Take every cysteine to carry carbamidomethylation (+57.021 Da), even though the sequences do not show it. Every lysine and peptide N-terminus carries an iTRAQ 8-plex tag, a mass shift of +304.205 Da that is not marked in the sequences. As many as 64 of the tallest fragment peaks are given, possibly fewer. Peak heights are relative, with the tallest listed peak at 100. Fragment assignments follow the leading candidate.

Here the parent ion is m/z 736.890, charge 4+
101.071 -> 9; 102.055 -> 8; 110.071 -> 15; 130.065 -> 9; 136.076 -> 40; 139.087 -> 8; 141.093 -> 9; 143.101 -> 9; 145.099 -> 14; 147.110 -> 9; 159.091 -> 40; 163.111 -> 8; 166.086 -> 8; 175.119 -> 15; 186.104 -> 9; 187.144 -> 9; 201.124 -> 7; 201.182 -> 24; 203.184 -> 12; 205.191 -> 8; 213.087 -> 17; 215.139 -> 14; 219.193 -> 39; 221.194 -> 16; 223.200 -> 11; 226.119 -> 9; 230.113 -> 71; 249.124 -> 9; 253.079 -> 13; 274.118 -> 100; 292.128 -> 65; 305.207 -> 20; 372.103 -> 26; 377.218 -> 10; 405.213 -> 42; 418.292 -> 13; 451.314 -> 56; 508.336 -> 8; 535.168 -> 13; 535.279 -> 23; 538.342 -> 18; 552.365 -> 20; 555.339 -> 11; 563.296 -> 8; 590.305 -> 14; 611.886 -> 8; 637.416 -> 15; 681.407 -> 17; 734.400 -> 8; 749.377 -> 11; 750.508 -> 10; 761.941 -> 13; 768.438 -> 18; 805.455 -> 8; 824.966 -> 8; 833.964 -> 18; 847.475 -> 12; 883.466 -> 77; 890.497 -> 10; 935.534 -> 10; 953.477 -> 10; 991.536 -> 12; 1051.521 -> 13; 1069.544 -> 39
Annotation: y(2) at 230.113; b(5)^2 at 555.339; b(6)^2 at 611.886; b(10)^2 at 761.941; b(11)^2 at 805.455; b(12)^2 at 833.964; b(13)^2 at 890.497; y(2)-17 at 213.087; b(12)-18^2 at 824.966; immonium E at 102.055
Call: KTEAALGGADSGLTEFESATGIPN (90%)
Modifications: only the fixed ones; Molecular formula: C113[13C]14H206N32[15N]2O45; Monoisotopic mass: 2943.5287 Da; Share of listed intensity explained: 14%; Bond coverage: 7 of 23; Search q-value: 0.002; Measured neutral mass: 2943.531 Da; Residues whose order the peaks leave open: K1-A5, G7-D10, T14-I22, P23-N24

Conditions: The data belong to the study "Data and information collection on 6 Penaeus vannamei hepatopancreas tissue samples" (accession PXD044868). Species sampled: Penaeus vannamei. Experimental condition: material: hepatopancreas; treatment: white spot syndrome virus infection; time: 12 h post infection. The digesting enzyme was trypsin. Data acquired on Q Exactive HF.